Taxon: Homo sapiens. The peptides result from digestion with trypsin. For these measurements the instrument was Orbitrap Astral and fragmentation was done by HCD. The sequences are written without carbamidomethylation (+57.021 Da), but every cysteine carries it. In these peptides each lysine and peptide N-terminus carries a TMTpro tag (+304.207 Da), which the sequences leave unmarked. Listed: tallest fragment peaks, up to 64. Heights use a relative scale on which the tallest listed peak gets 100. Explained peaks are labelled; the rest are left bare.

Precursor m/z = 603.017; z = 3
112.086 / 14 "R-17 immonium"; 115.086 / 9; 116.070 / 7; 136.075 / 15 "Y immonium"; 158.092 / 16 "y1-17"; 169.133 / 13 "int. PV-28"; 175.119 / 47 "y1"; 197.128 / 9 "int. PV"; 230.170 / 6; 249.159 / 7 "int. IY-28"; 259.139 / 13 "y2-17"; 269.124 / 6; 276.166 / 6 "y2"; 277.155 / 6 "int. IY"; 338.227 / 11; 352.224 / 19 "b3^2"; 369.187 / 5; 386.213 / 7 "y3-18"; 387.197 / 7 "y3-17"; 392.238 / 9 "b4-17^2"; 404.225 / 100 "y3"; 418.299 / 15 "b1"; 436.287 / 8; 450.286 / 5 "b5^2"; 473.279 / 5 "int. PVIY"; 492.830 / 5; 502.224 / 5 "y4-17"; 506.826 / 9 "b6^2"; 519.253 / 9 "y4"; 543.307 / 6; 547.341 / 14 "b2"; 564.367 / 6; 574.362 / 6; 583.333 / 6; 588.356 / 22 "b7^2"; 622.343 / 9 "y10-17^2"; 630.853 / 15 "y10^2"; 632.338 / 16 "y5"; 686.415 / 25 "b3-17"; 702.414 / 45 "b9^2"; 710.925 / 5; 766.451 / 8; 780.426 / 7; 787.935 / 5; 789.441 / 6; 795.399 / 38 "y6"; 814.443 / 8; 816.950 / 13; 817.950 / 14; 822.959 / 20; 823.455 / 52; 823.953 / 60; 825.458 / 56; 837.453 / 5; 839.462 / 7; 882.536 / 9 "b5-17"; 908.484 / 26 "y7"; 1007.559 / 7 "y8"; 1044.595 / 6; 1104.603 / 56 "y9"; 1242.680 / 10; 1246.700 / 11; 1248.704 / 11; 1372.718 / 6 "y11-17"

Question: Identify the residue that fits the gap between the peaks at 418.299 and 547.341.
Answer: A gap of 129.042 fits glutamate (E), residue mass 129.043.

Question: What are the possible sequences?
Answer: LERPVIYIDQTR - almost certain, 99%

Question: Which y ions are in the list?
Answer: y1, y2, y3, y4, y5, y6, y7, y8, y9 and y10.

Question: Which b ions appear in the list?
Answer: b1, b2, b3, b5, b6, b7 and b9.